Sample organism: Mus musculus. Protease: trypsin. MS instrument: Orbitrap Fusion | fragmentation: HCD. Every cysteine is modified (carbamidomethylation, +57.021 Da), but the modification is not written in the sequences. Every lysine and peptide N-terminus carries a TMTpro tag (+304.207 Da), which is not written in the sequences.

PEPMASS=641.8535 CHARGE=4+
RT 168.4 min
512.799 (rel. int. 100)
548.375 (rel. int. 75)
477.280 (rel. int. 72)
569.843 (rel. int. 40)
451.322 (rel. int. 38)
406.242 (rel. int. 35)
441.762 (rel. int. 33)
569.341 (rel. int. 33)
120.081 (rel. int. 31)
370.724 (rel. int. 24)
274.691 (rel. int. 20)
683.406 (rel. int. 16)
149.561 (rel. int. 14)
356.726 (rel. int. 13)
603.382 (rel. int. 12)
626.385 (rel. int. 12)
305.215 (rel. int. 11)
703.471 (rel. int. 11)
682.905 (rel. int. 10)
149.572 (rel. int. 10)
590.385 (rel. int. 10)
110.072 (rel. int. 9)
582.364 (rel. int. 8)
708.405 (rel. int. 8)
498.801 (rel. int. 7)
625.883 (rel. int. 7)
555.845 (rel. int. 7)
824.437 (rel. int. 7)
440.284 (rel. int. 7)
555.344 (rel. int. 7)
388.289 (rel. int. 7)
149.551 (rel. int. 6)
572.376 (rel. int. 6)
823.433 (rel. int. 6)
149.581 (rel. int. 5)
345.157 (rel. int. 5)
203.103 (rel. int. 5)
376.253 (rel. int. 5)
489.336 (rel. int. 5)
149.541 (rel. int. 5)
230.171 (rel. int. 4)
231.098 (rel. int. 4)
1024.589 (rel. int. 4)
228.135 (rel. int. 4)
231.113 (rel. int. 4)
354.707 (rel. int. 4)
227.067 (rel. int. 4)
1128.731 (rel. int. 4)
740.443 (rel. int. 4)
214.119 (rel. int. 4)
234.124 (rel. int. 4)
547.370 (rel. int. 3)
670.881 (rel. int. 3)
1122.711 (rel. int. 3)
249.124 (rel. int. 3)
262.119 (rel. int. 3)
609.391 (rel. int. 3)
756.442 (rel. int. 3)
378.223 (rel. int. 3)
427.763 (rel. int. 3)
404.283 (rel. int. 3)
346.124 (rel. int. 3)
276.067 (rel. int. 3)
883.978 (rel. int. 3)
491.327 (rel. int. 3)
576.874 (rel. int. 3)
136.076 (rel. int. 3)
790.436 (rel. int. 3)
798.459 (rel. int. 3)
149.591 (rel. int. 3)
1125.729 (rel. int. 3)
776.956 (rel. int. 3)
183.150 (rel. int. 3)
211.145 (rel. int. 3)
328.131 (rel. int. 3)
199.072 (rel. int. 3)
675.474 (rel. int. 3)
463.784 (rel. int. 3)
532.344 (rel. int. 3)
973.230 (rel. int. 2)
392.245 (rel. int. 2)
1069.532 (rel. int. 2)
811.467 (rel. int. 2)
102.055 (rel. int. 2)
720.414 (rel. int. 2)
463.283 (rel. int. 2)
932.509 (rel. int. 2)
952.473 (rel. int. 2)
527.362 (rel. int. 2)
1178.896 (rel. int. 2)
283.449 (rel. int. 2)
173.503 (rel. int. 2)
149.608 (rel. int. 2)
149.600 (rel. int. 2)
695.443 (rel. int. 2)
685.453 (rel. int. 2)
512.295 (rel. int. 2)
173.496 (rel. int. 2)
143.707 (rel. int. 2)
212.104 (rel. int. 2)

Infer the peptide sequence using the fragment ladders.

The precursor appears at m/z 641.8535 with charge 4+; its neutral mass is 2563.385 Da.

Beginning at water plus a proton (19.018), read the y ions from the C-terminus:
y1 451.322: +432.304 = K(+304.21)
y2 548.375: +97.053 = P
y3 708.405: +160.030 = C(+57.02)
y4 823.433: +115.028 = D
y5 952.473: +129.040 = E
The gap from the last y ion to the whole peptide (MH+) is 1611.92, which corresponds to a gap (residues unknown)

b series (read from the N-terminus; start 1.007, a proton):
b1 404.283: +403.276 = V with the terminal +304.21
b2 532.344: +128.061 = Q
b3 603.382: +71.038 = A
b4 740.443: +137.061 = H
b ion 1024.589: +284.146 = a mass that would fit F + H, or Q + R

Between the cleavages of b 1024.589 and y 952.473, by the precursor mass: 588.34 = a gap (residues unknown)

That gives VQAH<gap 284.146><gap 588.34>EDCPK; these steps do not settle the rest.

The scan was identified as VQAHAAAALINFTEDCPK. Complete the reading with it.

284.146: AAAA, 284.148 by calculation
588.34: LINFT, 588.327 by calculation
The whole peptide comes to 2563.371 Da, against 2563.385 measured.

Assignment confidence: almost certain, 99%
Ion assignments:
mz,ion
512.799,b8^2
548.375,y2
477.280,b7^2
569.843,b9^2 isotope
451.322,y1
406.242,b5^2
441.762,b6^2
569.341,b9^2
120.081,imm F
370.724,b4^2
274.691,y2^2
683.406,b11^2 isotope
603.382,b3
305.215,intact tag
682.905,b11^2
110.072,imm H
708.405,y3
625.883,b10^2
823.433,y4
203.103,int TE-CO
231.098,int TE
1024.589,b8
228.135,int IN
231.113,int FT-H2O
354.707,y3^2
740.443,b4
214.119,int AAA
234.124,int NF-CO
249.124,int FT
262.119,int NF
756.442,b12^2
404.283,b1
346.124,int TED
276.067,int DC
532.344,b2
102.055,imm E
952.473,y5